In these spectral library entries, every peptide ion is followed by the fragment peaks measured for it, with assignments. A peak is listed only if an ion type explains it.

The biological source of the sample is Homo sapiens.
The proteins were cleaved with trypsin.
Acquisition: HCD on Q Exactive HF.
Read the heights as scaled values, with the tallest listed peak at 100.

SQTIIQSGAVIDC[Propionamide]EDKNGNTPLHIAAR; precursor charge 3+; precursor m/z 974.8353
215.139 9 internal TI
216.098 62 b2
242.150 6 internal IQ
299.135 62 b3-H2O
317.145 48 b3
317.192 18 y3
402.234 9 a4
412.219 54 b4-H2O
430.224 22 b4
430.279 6 y4
525.305 9 y10++
543.316 9 b5
567.338 11 y5
777.473 31 y7
855.424 20 y15++
878.520 9 y8
912.936 10 y16++
913.434 14 y16++ M+1
965.956 6 b18++
969.472 23 y17++
1019.011 14 y18++
1049.593 18 y10
1054.538 9 y19++
1083.044 34 y20++
1117.564 6 y21-H2O++
1118.051 11 y21-NH3++
1126.566 51 y21++
1127.060 85 y21++ M+1
1163.628 19 y11
1182.084 58 y22-NH3++
1190.598 38 y22++
1238.118 9 b23-H2O++
1247.127 56 b23++
1247.630 100 b23++ M+1
1291.731 20 y12
1303.676 15 y24++
1304.175 27 y24++ M+1
1345.691 7 y25-NH3++
1354.208 15 y25++
1406.756 10 y13
1535.815 6 y14
1709.839 14 y15
1824.872 14 y16
1937.954 8 y17
Confidence in the match: 0.90

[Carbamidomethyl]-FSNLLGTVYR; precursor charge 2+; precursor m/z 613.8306
86.097 100 L/I immonium
87.056 7 N immonium
120.081 43 F immonium
136.076 19 Y immonium
143.118 5 internal LG-CO
158.092 4 y1-NH3
159.077 3 internal GT
171.113 4 internal LG
173.129 6 internal TV-CO
175.119 20 y1
177.102 40 a1
183.113 3 internal TV-H2O
199.180 7 internal LL-CO
200.139 7 internal NL-CO
201.123 8 internal TV
227.176 4 internal LL
228.134 3 internal NL
264.135 4 a2
274.119 4 b2-H2O
292.130 4 b2
388.161 4 b3-H2O
406.171 5 b3
519.257 4 b4
595.321 18 y5
708.405 14 y6
821.492 6 y7
935.532 12 y8
1022.566 8 y9
Confidence in the match: 0.85

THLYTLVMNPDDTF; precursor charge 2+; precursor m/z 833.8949
120.081 100 F immonium
136.076 53 Y immonium
166.087 12 y1
239.115 24 b2
267.136 14 y2
328.115 42 internal PDD
352.200 32 b3
429.161 21 internal PDDT
576.226 15 y5-H2O
594.239 40 y5
598.295 15 b5-H2O
616.308 14 b5
711.387 21 b6-H2O
729.400 29 b6
828.464 43 b7
959.502 16 b8
1073.547 18 b9
Confidence in the match: 0.99